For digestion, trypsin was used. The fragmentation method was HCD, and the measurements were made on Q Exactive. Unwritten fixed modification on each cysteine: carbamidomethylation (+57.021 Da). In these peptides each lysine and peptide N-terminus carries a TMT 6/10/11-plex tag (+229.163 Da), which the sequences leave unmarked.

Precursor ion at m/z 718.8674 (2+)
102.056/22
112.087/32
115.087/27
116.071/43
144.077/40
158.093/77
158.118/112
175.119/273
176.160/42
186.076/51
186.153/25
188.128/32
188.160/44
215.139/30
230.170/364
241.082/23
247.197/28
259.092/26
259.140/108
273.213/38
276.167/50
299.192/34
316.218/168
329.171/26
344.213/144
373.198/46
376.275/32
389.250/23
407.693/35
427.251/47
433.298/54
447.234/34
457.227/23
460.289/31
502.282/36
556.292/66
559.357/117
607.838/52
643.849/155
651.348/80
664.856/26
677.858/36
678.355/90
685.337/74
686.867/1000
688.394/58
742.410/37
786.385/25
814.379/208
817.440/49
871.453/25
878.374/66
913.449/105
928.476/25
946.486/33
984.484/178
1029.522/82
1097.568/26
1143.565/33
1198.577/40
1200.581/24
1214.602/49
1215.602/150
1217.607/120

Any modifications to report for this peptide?
Yes - oxidation on M2.

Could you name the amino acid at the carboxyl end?
R (arginine).

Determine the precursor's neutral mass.
1435.720 Da [(m/z − 1.00728) × 2].

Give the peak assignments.
175.119 (y_1+ +R), 276.167 (y_2+ +T), 389.250 (y_3+ +I), 460.289 (y_4+ +A), 559.357 (y_5+ +V), 688.394 (y_6+ +E), 817.440 (y_7+ +E), 946.486 (y_8+ +E), 344.213 (b_1+ +N), 878.374 (b_5+), 158.093 (y_1-NH3+), 259.140 (y_2-NH3+), 928.476 (y_8-H2O+), 1029.522 (y_9-CH4SO+), 427.251 (b_2-CH4SO+), 556.292 (b_3-CH4SO+), 685.337 (b_4-CH4SO+), 814.379 (b_5-CH4SO+), 913.449 (b_6-CH4SO+), 984.484 (b_7-CH4SO+), 1097.568 (b_8-CH4SO+), 1143.565 (b_8-H2O+), 316.218 (a_1+), 686.867 (precursor-CH4SO++), 102.056 (Imm-E), 112.087 (Imm-R-NH3), 230.170 (intact tag)

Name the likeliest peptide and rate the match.
NM(+15.99)EEEVAITR [99%]

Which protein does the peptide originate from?
2-oxoglutarate dehydrogenase complex component E1 (Ogdh, Q60597), residues 920 to 929.